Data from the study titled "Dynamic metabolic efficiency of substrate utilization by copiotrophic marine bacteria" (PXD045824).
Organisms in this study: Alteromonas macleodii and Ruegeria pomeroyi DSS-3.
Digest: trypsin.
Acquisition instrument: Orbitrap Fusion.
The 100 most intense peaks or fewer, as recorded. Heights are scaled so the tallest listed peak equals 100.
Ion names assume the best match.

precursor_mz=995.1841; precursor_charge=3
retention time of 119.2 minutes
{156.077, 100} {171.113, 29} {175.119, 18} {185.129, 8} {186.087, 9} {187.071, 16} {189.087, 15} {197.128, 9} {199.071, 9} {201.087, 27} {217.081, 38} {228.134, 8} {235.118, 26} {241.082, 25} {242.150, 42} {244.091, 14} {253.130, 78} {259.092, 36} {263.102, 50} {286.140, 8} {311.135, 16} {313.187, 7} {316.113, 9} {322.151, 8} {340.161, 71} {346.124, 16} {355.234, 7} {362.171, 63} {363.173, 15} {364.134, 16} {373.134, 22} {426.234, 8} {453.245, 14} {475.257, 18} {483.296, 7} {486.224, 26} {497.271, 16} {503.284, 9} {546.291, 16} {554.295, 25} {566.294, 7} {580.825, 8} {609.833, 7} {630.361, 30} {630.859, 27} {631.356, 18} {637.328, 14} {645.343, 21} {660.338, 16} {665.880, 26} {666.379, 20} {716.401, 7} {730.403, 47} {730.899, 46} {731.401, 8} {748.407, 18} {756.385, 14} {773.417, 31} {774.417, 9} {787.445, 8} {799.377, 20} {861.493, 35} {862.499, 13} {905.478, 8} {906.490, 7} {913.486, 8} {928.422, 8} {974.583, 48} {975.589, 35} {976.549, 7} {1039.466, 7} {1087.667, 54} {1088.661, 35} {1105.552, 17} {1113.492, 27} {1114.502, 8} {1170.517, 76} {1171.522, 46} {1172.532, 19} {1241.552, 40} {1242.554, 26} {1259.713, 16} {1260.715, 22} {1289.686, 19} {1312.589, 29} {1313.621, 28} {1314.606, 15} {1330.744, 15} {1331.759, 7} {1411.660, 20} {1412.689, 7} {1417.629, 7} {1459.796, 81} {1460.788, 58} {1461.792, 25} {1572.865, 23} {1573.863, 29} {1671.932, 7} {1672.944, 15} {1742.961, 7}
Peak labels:
  156.077 y1+
  253.130 y2+
  340.161 y3+
  453.245 y4+
  554.295 y5+
  799.377 y7+
  928.422 y8+
  1113.492 y10+
  1170.517 y11+
  1241.552 y12+
  1312.589 y13+
  1411.660 y14+
  171.113 b2+
  242.150 b3+
  355.234 b4+
  483.296 b6+
  748.407 b8+
  861.493 b9+
  974.583 b10+
  1087.667 b11+
  1259.713 b13+
  630.361 b13++
  1330.744 b14+
  665.880 b14++
  1459.796 b15+
  730.403 b15++
  1572.865 b16+
  1671.932 b17+
  1742.961 b18+
  235.118 y2-H2O+
  322.151 y3-H2O+
  1039.466 y9-NH3+
  185.129 AL internal
  186.087 GQ internal
  187.071 DA internal
  201.087 AE internal
  244.091 EN internal
  286.140 LGD internal
  313.187 ALGA internal
  316.113 DAE internal
  373.134 GDAE internal
  630.859 b13++ M+1
  631.356 b13++ M+2
  666.379 b14++ M+1
  730.899 b15++ M+1
  731.401 b15++ M+2
  862.499 b9+ M+1
  975.589 b10+ M+1
  1088.661 b11+ M+1
  1114.502 y10+ M+1
  1171.522 y11+ M+1
  1172.532 y11+ M+2
  1242.554 y12+ M+1
  1260.715 b13+ M+1
  1460.788 b15+ M+1
  1461.792 b15+ M+2
  1573.863 b16+ M+1
Proposed sequence: AVALGAQHILLGDAEIVAAGGQENMTLSPH (very high, 99%)
Formula: C129H211N37O42S; Theoretical neutral mass: 2982.5233 Da; Precursor error: +2.4 ppm; Matched intensity: 69%; Bond coverage: 23 of 29; From protein: Acetyl-CoA acetyltransferase (phbA, Q5LXA8); Position in protein: 94-123; Protein's organism: Ruegeria pomeroyi; Neutral mass: 2982.530 Da